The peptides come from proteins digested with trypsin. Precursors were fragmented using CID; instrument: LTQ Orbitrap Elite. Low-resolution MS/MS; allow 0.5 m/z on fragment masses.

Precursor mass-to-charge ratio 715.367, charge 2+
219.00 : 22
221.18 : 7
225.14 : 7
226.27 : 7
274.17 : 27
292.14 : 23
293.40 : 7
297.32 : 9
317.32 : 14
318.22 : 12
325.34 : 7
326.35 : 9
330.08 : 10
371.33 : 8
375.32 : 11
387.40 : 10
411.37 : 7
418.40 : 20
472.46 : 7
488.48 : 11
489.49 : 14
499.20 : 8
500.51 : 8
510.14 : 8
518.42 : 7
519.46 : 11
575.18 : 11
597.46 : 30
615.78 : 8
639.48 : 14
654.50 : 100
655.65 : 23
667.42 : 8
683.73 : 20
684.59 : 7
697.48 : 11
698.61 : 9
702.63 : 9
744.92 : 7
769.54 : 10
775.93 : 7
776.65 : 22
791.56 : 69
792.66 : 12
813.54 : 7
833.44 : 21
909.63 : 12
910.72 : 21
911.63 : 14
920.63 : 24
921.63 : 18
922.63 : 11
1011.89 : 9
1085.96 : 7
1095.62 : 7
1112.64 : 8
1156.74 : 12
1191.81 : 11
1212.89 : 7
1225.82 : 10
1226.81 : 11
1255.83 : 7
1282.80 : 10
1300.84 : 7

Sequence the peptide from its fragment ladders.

The precursor, m/z 715.367 with charge state 2+, has neutral mass 1428.719 Da.

Beginning at water plus a proton (19.018), read the y ions from the C-terminus:
y2 274.17: +255.15 = a gap that could be R + V
y3 387.40: +113.23 = L/I
y4 500.51: +113.11 = L/I
y5 597.46: +96.95 = P
y6 654.50: +57.04 = G
y7 791.56: +137.06 = H
y8 920.63: +129.07 = E
Gap from the last y ion to MH+: 509.10 = a stretch that the mass alone does not identify

The b series goes from the N-terminus, and its starting value is a proton (1.007):
b2 219.00: +217.99 = a gap that could be A + F, or A + M(+15.99), or C + D, or M + S
b4 510.14: +291.14 = a gap that could be K/Q + Y
b5 639.48: +129.34 = E
b7 833.44: +193.96 = a gap that could be G + H, or P + P
b 1156.74: +323.30 = a gap that could be H + W
b 1255.83: +99.09 = V
Last b ion to whole peptide (MH+, less water): 155.89 = R

These singly charged ions give only part of the sequence: [217.99][291.14]EHGPLLVR. Each L may be isoleucine.

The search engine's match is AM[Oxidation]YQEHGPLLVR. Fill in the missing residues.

217.99: AM[Oxidation], 218.073 by calculation
291.14: YQ, 291.122 by calculation
The peptide's calculated mass is 1428.718 Da.

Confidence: 0.99
Fragment assignments: 219.00: b2; 274.17: y2; 387.40: y3; 500.51: y4; 510.14: b4; 597.46: y5; 639.48: b5; 654.50: y6; 655.65: y6 13C; 791.56: y7; 792.66: y7 13C; 833.44: b7; 920.63: y8; 921.63: y8 13C; 1156.74: b10; 1255.83: b11